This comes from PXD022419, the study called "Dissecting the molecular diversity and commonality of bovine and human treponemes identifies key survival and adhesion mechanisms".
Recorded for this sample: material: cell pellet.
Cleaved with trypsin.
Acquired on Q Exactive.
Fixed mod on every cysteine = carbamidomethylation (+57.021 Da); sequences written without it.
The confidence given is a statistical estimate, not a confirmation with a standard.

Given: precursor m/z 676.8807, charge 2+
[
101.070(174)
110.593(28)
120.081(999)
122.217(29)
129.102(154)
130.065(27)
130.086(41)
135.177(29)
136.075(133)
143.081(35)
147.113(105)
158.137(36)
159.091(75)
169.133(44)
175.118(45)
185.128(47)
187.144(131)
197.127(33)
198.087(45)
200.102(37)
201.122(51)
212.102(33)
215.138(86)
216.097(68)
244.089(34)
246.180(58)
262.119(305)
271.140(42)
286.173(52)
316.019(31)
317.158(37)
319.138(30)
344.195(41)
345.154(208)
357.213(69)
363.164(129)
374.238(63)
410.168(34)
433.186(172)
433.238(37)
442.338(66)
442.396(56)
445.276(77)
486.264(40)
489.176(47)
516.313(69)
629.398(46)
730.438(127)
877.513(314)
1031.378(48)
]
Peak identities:
| m/z | ion |
|---|---|
| 147.113 | y_1 +K |
| 246.180 | y_2 +V |
| 374.238 | y_3 +Q |
| 445.276 | y_4 +A |
| 516.313 | y_5 +A |
| 629.398 | y_6 +L |
| 730.438 | y_7 +T |
| 877.513 | y_8 +F |
| 262.119 | b_2 +FN |
| 363.164 | b_3 +T |
| 129.102 | y_1-H2O |
| 130.086 | y_1-NH3 |
| 357.213 | y_3-NH3 |
| 345.154 | b_3-H2O |
| 143.081 | internal AA |
| 185.128 | internal LA |
| 187.144 | internal TI-CO |
| 197.127 | internal TI-H2O |
| 198.087 | internal NT-H2O |
| 200.102 | internal AQ |
| 215.138 | internal TI |
| 216.097 | internal NT |
| 271.140 | internal AAQ |
| 286.173 | internal TLA |
| 101.070 | imm(Q) |
| 120.081 | imm(F) |
Candidate: FNTIFTLAAQVK (very strong, 99%)
Modifications: none | Molecular formula: C64H101N15O17 | Calculated mass: 1351.7500 Da | Mass error: -2.3 ppm | Matched intensity: 75% | Backbone bonds with an ion: 10 of 11 | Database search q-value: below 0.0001 | Protein: Methyl-accepting chemotaxis protein (HMPREF9195_02195, A0AA87NPN1) | Neutral mass: 1351.747 Da | Stretches of unproven order: F1-N2